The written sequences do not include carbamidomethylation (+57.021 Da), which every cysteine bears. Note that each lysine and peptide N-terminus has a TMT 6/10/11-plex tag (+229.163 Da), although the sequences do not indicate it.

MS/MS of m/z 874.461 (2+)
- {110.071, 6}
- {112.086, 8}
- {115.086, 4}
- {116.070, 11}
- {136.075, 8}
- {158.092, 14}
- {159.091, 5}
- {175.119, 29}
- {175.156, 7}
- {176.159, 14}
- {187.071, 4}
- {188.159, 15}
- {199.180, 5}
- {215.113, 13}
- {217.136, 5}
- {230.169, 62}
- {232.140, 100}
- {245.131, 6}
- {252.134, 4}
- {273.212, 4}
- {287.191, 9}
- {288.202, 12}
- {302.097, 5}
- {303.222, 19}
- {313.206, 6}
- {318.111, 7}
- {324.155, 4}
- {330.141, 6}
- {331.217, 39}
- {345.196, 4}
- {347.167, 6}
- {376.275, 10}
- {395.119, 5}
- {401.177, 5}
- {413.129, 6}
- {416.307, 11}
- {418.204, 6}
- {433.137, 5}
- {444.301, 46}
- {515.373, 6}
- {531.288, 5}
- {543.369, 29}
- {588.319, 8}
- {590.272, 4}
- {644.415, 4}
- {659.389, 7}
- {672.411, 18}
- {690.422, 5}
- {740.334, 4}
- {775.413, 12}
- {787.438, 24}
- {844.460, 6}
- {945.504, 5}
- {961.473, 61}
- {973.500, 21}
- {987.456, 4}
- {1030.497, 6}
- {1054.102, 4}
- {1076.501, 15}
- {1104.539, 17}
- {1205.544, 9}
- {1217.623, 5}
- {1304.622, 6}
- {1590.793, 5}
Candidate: TLVEN(+0.98)GEMILADGR
Chance of being right: 99%
Close rivals: none
Calculated monoisotopic mass: 1746.9025 Da
Share of listed intensity explained: 78%
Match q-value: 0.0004
Protein: von Willebrand factor A domain-containing protein 8 (VWA8, A3KMH1)
Protein positions: 862-875
Precursor neutral mass: 1746.907 Da
Residues whose order the peaks leave open: none
Identified fragments:
112.086 imm. R-17
158.092 y1-17
175.119 y1
187.071 int GE
215.113 y2-17
217.136 int MI-28
230.169 whole tag
232.140 y2
245.131 int MI
302.097 int EN(+0.98)G
303.222 a1
318.111 int GEM
330.141 y3-17
331.217 b1
347.167 y3
401.177 y4-17
416.307 a2
418.204 y4
433.137 int N(+0.98)GEM
444.301 b2
515.373 a3
531.288 y5
543.369 b3
644.415 a4
672.411 b4
775.413 y7
787.438 b5
844.460 b6
945.504 a7
961.473 y9
973.500 b7
1076.501 y10
1104.539 b8
1205.544 y11
1217.623 b9
1304.622 y12

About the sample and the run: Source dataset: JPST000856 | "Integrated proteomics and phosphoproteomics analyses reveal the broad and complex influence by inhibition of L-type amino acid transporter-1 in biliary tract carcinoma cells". The sample was prepared from Homo sapiens. Cleaved with trypsin. The peptides were measured on Q Exactive.